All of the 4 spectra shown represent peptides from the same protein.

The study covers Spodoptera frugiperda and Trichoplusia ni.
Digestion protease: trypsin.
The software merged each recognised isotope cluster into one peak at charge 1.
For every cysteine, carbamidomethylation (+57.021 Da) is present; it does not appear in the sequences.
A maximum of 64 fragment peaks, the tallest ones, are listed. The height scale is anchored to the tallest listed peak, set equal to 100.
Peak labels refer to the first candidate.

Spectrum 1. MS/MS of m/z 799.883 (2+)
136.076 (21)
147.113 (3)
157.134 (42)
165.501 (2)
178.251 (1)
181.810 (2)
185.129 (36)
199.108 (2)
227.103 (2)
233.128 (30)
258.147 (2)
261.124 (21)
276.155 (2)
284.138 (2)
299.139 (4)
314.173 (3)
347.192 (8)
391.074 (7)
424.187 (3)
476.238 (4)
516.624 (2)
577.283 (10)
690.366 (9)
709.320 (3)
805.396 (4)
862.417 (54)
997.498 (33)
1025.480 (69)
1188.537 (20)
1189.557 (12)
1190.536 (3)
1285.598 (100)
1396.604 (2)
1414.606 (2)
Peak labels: 147.11 = y1 +K; 276.16 = y2 +E; 347.19 = y3 +A; 476.24 = y4 +E; 577.28 = y5 +T; 690.37 = y6 +L; 805.40 = y7 +D; 862.42 = y8 +G; 1025.48 = y9 +Y; 1188.54 = y10 +Y; 1285.60 = y11 +P; 185.13 = b2 +AL; 314.17 = b3 +E; 258.15 = y2-H2O; 157.13 = a2; 199.11 = int EP-CO; 227.10 = int EP; 233.13 = int PY-CO; 261.12 = int PY; 424.19 = int PYY; 709.32 = int PYYGDL; 136.08 = imm Y
Proposed sequence: ALEPYYGDLTEAEK (0.99)

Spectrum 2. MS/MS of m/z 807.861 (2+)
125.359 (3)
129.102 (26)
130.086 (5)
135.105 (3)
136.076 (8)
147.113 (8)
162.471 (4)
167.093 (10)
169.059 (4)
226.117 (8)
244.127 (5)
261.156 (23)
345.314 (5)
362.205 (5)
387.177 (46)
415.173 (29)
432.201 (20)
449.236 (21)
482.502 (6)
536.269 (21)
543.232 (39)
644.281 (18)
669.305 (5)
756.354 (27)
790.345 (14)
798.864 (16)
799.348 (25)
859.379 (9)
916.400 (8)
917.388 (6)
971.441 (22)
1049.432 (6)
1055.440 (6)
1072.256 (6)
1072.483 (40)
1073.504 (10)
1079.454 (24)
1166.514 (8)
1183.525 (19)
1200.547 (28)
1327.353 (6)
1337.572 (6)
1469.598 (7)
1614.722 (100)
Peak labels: 147.11 = y1 +K; 261.16 = y2 +N; 362.21 = y3 +T; 449.24 = y4 +S; 536.27 = y5 +S; 756.35 = y7 +GY; 971.44 = y9 +SQ; 1072.48 = y10 +T; 1200.55 = y11 +Q; 669.31 = y12++ +H; 415.17 = b4; 543.23 = b5 +Q; 644.28 = b6 +T; 859.38 = b8 +SQ; 916.40 = b9 +G; 1079.45 = b10 +Y; 129.10 = y1-H2O; 130.09 = y1-NH3; 244.13 = y2-NH3; 1183.53 = y11-NH3; 387.18 = a4; 798.86 = precursor-H2O++; 799.35 = precursor-NH3++; 1614.72 = precursor; 136.08 = imm Y
Proposed sequence: YGGHQTSQGYSSTNK (0.99)

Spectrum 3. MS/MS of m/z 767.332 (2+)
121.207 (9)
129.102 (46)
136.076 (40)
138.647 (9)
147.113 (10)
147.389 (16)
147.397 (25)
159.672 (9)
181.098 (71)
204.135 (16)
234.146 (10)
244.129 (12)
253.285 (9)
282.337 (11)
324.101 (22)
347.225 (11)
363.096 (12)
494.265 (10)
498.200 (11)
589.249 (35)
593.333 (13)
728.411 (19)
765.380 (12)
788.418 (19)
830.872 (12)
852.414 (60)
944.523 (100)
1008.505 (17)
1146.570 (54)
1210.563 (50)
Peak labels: 147.11 = y1 +K; 234.15 = y2 +S; 347.23 = y3 +L; 494.27 = y4 +M[Oxidation]; 593.33 = y5 +V; 765.38 = y7 +GD; 852.41 = y8 +S; 1008.51 = y10 +GV; 1210.56 = y12 +SD; 324.10 = b2 +YC; 129.10 = y1-H2O; 788.42 = y8-CH4SO; 1146.57 = y12-CH4SO; 244.13 = int GVS; 363.10 = int CSD; 136.08 = imm Y
Proposed sequence: YCSDGVSGDVM[Oxidation]LSK (0.99)

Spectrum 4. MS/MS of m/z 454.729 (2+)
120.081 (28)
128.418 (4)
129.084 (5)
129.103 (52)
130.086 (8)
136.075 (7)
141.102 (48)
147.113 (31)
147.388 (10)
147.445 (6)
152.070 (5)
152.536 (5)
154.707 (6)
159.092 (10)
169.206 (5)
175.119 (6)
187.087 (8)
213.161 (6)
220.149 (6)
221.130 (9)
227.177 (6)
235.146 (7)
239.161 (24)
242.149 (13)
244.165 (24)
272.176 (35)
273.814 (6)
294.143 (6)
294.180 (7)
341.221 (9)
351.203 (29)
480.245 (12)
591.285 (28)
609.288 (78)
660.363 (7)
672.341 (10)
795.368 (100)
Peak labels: 147.11 = y1 +K; 294.18 = y2 +F; 351.20 = y3 +G; 480.25 = y4 +E; 609.29 = y5 +E; 795.37 = y6 +W; 129.10 = y1-H2O; 130.09 = y1-NH3; 272.18 = a2; 120.08 = imm F; 159.09 = imm W
Proposed sequence: LWEEGFK (0.99)

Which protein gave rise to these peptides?
5'-3' exoribonuclease (LOC113504793, A0A7E5WQL7, Trichoplusia ni).

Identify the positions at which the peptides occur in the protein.
LWEEGFK (499-505), ALEPYYGDLTEAEK (649-662), YCSDGVSGDVMLSK (707-720), YGGHQTSQGYSSTNK (932-946).

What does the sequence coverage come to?
In residues: 50 of 987, or 5%.